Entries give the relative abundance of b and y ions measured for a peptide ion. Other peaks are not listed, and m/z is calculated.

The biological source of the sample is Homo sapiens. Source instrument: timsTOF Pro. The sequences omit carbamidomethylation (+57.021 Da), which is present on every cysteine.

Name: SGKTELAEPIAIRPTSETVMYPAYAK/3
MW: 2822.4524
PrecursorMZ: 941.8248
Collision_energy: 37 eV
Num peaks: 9
191.110 89 y3++
273.156 841 b3
549.295 999 b11++
687.367 317 b7
843.407 583 y7
942.475 455 y8
1004.532 752 y18++
1138.086 228 b21++
1225.635 633 y22++

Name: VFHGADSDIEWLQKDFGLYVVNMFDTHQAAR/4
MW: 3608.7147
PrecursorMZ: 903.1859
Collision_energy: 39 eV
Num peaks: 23
317.193 677 y3
342.183 949 y6++
384.203 875 b3
441.224 578 b4
512.262 462 b5
582.311 165 y5
645.306 999 y11++
683.358 801 y6
749.852 883 b13++
798.385 157 y7
829.348 627 b8
861.425 603 y15++
871.413 875 b15++
934.959 503 y16++
945.454 595 y8
1030.000 883 b18++
1071.474 553 b10
1076.494 801 y9
1161.066 694 b20++
1190.537 215 y10
1270.131 462 y21++
1289.606 289 y11
1388.674 603 y12

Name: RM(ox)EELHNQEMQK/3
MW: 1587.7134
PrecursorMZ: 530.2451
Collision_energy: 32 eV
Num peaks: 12
433.186 703 b3
457.711 855 y7++
463.711 991 b7++
527.740 184 b8++
562.229 616 b4
592.262 480 b9++
657.782 999 b10++
663.313 464 y5
675.313 647 b5
777.356 759 y6
812.372 72 b6
914.415 264 y7

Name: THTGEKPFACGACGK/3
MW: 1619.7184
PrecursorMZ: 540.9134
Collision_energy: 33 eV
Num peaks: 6
239.114 999 b2
340.162 102 b3
526.226 520 b5
654.321 948 b6
709.303 744 b13++
870.360 357 y8

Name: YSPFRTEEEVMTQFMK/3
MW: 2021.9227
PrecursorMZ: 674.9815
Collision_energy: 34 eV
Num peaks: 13
425.222 980 y3
553.280 170 y4
570.254 254 b9++
619.788 603 b10++
651.325 933 b5
654.328 311 y5
785.368 509 y6
884.437 528 y7
886.921 773 y14++
930.437 999 y15++
1010.458 396 b8
1139.500 886 b9
1142.522 942 y9

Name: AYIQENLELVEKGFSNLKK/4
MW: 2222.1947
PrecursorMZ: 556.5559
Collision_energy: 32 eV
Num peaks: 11
348.192 340 b3
575.335 805 y10++
589.367 873 y5
605.293 999 b5
631.877 873 y11++
719.336 689 b6
736.435 233 y6
793.457 989 y7
921.552 921 y8
1050.594 504 y9
1149.663 466 y10